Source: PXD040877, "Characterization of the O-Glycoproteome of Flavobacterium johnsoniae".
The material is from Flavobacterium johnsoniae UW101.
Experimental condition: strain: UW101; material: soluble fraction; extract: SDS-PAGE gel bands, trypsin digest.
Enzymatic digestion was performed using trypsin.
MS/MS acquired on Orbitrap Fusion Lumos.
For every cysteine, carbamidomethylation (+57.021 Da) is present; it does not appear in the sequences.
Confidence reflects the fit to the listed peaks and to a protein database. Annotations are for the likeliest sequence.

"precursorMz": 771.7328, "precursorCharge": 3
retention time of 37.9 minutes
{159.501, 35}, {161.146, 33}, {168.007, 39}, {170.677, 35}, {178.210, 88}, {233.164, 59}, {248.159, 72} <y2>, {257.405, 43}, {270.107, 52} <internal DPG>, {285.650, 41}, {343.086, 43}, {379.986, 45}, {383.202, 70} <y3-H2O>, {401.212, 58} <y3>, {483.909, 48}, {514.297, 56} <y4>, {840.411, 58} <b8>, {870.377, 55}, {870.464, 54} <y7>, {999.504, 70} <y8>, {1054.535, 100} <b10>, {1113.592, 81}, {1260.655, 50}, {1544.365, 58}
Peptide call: VKVEDPGDTLFLEDQLIH[+15.9949]TK - possible, 40%
Neutral mass: 2312.177 Da